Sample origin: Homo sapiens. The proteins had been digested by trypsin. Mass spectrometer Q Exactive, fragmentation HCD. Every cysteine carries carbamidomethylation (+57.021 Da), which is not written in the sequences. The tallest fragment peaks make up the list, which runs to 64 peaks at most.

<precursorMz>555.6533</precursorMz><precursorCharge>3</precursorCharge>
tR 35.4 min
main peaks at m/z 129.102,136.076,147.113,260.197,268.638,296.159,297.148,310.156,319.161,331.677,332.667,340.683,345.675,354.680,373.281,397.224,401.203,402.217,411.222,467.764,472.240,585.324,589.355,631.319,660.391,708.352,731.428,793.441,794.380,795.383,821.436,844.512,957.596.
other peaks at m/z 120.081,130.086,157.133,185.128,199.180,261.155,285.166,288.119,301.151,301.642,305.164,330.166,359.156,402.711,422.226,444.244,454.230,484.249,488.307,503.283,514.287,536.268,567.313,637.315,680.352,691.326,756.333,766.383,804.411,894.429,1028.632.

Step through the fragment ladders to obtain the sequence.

From precursor m/z 555.6533 and charge 3+, the neutral mass comes to 1663.938 Da.

We read the y series from the C-terminus, starting from water plus a proton (19.018):
y1 147.113: +128.095 = K
y2 260.197: +113.084 = L/I
y3 373.281: +113.084 = L/I
y4 488.307: +115.026 = D
y5 589.355: +101.048 = T
y6 660.391: +71.036 = A
y7 731.428: +71.037 = A
y8 844.512: +113.084 = L/I
y9 957.596: +113.084 = L/I
y10 1028.632: +71.036 = A
Last y ion to MH+: 636.31 = a gap of unknown composition

We read the b series from the N-terminus, starting from a proton (1.007):
b2 285.166: +284.159 = a mass that would fit Q + R
b3 422.226: +137.060 = H
b4 536.268: +114.042 = N
b5 637.315: +101.047 = T
b6 708.352: +71.037 = A
b7 821.436: +113.084 = L/I

Together the steps give [gap 284.159]HNTALLAATDLLK, with each open stretch written as its mass. Each L may be isoleucine.

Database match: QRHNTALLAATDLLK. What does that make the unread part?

Gap 284.159 -> QR (284.160)
Peptide mass: 1663.937 Da (calculated).

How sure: very strong
Explained peaks: 129.102 [y1-H2O] | 130.086 [y1-NH3] | 147.113 [y1] | 157.133 [AL-CO internal] | 185.128 [AL internal] | 260.197 [y2] | 268.638 [b4++] | 285.166 [b2] | 288.119 [ATD internal] | 310.156 [b5-H2O++] | 319.161 [b5++] | 330.166 [TDL internal] | 345.675 [b6-H2O++] | 354.680 [b6++] | 359.156 [AATD internal] | 373.281 [y3] | 401.203 [ATDL internal] | 402.217 [b7-H2O++] | 402.711 [b7-NH3++] | 411.222 [b7++] | 422.226 [b3] | 467.764 [b8++] | 488.307 [y4] | 503.283 [b9++] | 536.268 [b4] | 589.355 [y5] | 637.315 [b5] | 660.391 [y6] | 691.326 [b6-NH3] | 708.352 [b6] | 731.428 [y7] | 793.441 [a7] | 804.411 [b7-NH3] | 821.436 [b7] | 844.512 [y8] | 957.596 [y9] | 1028.632 [y10]